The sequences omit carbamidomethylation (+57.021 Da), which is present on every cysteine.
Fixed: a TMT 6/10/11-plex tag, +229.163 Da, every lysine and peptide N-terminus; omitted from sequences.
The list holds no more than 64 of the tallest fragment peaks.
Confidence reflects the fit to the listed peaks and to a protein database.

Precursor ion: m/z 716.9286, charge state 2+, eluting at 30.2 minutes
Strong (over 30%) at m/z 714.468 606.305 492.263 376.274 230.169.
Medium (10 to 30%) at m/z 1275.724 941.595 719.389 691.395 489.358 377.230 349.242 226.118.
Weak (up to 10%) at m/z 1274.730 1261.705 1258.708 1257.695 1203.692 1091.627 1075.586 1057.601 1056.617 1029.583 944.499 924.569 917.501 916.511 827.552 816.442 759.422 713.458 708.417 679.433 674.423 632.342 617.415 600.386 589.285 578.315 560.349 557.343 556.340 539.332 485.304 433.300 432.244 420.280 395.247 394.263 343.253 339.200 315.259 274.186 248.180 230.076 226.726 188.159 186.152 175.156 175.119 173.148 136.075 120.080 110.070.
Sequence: FN(deam)NIPQIK
Estimated probability: 99%
Modifications: deamidation on N2
Chemical formula: C61[13C]8H111N13[15N]2O17
Calculated mass: 1431.8491 Da
Error: -4.5 ppm
Cleavages seen: 7 of 7
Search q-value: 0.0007
Precursor neutral mass: 1431.843 Da
Peaks accounted for: 376.274 [y1], 489.358 [y2], 617.415 [y3], 714.468 [y4], 827.552 [y5], 941.595 [y6], 1056.617 [y7], 492.263 [b2], 606.305 [b3], 719.389 [b4], 816.442 [b5], 944.499 [b6], 600.386 [y3-NH3], 924.569 [y6-NH3], 589.285 [b3-NH3], 349.242 [a1], 578.315 [a3], 691.395 [a4], 916.511 [a6], 708.417 [parent-NH3^2+], 226.118 [int. PQ], 230.076 [int. N(deam)N], 339.200 [int. IPQ], 120.080 [F immonium], 230.169 [intact tag], 917.501 [a6 M+1]

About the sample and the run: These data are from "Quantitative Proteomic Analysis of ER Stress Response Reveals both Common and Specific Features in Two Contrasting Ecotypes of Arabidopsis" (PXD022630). The sample was prepared from Arabidopsis thaliana. The sample: material: whole seedlings. Protease used: trypsin. These are HCD spectra acquired on Q Exactive.